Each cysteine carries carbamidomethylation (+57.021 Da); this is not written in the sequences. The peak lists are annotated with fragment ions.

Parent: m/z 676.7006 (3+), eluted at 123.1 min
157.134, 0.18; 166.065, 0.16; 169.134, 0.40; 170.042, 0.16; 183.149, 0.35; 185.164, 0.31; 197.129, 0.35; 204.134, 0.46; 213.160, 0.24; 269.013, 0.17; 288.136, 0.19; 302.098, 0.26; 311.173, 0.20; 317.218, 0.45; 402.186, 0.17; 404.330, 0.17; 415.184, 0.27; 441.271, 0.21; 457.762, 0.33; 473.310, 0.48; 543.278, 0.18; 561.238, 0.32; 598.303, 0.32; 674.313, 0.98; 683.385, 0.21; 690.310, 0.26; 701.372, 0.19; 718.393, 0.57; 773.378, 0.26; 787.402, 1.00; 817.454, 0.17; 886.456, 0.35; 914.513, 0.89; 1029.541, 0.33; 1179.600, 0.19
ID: unassigned
Precursor neutral mass: 2027.080 Da

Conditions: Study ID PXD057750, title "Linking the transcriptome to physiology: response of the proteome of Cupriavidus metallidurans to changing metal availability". In terms of species, the sample is from Cupriavidus metallidurans CH34. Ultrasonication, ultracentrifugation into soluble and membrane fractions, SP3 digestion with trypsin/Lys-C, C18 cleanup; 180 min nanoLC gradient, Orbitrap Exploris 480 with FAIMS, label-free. Sample details: medium: Tris-buffered mineral salt medium with sodium gluconate. The protease here was trypsin. How were the spectra acquired? On Orbitrap Exploris 480, using HCD.